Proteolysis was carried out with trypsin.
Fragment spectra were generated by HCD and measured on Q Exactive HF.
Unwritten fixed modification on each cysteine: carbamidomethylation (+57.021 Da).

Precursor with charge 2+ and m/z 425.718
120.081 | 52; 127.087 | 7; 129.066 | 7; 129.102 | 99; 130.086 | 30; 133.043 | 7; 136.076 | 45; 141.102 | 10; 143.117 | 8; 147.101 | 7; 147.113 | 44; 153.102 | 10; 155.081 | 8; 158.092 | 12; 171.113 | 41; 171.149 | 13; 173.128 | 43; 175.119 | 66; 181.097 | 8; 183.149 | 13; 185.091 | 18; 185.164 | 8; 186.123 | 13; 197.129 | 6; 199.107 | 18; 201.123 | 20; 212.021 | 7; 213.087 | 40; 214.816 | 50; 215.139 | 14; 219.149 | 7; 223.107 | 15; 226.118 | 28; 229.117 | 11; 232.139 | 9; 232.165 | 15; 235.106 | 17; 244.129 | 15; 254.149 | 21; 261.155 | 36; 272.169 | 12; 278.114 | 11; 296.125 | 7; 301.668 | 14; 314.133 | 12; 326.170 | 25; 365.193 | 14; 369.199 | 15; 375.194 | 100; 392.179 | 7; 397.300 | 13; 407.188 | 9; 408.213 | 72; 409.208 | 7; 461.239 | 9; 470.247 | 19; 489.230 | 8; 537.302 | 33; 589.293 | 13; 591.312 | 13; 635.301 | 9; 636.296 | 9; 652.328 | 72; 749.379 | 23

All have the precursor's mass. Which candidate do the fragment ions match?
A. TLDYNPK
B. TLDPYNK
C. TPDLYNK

Answer C: TPDLYNK. Matched b and y fragment ions: 5 for A, 6 for B and 8 for C.

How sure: 99%
Annotation: y1 (147.113), y2 (261.155), y4 (537.302), y5 (652.328), y6 (749.379), y6 2+ (375.194), b2 (199.107), b3 (314.133), y1-H2O (129.102), y1-NH3 (130.086), y2-NH3 (244.129), y3-NH3 (407.188), y5-NH3 (635.301), b2-H2O (181.097), b3-H2O (296.125), b4-H2O (409.208), a2 (171.113), internal PDL (326.170), internal DLY (392.179), internal PDLY (489.230), immonium Y (136.076)